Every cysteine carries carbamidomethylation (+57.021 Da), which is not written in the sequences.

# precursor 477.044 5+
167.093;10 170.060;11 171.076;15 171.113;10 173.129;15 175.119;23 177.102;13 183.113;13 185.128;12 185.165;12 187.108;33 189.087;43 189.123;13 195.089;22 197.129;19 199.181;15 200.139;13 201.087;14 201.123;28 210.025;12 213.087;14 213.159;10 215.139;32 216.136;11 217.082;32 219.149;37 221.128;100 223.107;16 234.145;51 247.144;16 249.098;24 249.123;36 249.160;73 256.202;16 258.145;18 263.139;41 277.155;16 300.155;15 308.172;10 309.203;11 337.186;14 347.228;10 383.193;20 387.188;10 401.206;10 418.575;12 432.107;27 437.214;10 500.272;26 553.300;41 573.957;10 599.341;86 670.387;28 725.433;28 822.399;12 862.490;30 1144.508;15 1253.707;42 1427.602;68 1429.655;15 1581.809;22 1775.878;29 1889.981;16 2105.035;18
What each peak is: 234.145: y2; 347.228: y3; 725.433: y6; 862.490: y7; 1581.809: y13; 1775.878: y15; 2105.035: y18; 277.155: b2; 216.136: y2-H2O; 249.160: a2
Assignment: LYSEIGHEEFSNIHHQLISK (high, 90%)
Molecular formula: C107H161N29O33
Calculated mass: 2380.1812 Da
Matched intensity: 19%
Bonds covered: 7 of 19
From protein: UDP-glucose:glycoprotein glucosyltransferase 1 (Uggt1, Q6P5E4)
Protein positions: 198-217
Specificity: one end was not made by the enzyme
Residues the ladder does not order: L1-Y2, S3-I5, G6-H7, E8-I13, H15-L17, S19-K20

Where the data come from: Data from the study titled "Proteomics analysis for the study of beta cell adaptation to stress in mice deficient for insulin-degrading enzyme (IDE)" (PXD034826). Material from Mus musculus was analysed. Sample conditions: strain: NOD; material: pancreatic islets. Protease used: trypsin. Which instrument? timsTOF. Note that fragments of known charge are reported as if singly charged.